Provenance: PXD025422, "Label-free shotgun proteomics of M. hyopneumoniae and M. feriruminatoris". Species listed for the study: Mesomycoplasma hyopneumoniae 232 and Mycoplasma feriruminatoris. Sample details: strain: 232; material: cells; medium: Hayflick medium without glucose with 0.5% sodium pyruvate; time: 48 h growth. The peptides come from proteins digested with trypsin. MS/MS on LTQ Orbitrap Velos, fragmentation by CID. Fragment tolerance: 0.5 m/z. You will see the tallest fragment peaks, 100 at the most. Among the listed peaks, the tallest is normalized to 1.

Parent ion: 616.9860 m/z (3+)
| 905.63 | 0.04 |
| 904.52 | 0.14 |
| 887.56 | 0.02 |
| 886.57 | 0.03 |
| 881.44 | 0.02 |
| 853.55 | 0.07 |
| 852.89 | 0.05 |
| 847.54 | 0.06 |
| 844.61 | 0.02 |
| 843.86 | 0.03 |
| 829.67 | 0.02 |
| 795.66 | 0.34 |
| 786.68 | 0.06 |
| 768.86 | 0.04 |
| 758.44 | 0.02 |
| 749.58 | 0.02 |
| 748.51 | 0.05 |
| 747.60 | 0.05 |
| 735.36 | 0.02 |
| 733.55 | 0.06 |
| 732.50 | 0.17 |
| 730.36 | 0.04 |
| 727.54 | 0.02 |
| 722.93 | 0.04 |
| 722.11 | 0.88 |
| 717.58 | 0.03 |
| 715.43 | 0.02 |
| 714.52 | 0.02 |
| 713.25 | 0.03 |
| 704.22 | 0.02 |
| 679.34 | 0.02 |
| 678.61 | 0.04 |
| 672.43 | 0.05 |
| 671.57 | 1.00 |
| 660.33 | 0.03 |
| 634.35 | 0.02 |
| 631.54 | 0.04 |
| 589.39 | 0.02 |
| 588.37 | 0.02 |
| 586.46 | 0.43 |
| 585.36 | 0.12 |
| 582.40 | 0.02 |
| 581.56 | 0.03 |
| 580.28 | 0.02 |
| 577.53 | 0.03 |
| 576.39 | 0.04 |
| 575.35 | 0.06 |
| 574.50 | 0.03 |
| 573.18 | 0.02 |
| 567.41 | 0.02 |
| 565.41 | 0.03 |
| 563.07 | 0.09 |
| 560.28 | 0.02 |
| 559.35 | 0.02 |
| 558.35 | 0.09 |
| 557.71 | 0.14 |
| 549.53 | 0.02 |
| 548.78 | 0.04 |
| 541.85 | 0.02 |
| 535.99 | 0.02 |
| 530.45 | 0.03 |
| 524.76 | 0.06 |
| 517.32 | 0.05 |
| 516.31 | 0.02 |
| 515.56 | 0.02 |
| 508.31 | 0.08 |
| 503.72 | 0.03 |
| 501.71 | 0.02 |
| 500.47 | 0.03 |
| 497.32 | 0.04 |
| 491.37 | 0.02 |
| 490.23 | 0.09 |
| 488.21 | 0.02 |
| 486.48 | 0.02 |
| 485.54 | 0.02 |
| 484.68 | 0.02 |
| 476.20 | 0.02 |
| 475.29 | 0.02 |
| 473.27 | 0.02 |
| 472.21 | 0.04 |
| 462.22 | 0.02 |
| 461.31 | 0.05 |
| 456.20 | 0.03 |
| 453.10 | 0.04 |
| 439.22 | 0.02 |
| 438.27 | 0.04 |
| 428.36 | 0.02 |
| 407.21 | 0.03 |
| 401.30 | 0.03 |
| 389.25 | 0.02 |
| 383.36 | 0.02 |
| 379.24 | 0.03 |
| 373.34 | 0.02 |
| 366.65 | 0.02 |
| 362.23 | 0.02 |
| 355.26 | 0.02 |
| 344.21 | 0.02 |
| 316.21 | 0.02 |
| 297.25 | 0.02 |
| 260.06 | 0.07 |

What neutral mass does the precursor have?
Computed: 1847.936 Da. Method: (m/z − 1.00728) × 3.

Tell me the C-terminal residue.
K, lysine.

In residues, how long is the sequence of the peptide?
A total of 19 residues.

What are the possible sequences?
1) SGDFTIGGPIGDTGLTGRK (confident, 99%)

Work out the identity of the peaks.
ion	m/z
y14(2+)	671.57
y15(2+)	722.11
y12(2+)	586.46
y16(2+)	795.66
y7	732.50
y9	904.52
y11(2+)	557.71
y17-H2O(3+)	563.07
b5-H2O	490.23
b5	508.31
b3	260.06
y8	847.54
y7 isotope	733.55
y4	461.31
y9 isotope	905.63
b4	407.21
b7-H2O	660.33
y5	574.50
y4 isotope	462.22
b5-H2O isotope	491.37

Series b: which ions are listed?
b3, b4 and b5.

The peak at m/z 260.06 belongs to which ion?
The peak at m/z 260.06 is assigned to b3, which represents the first 3 residues (SGD), charge 1+.

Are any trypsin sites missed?
Missed after R18; count 1.

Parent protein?
Methionine adenosyltransferase (metK, Q600K5, Mesomycoplasma hyopneumoniae), residues 221 to 239.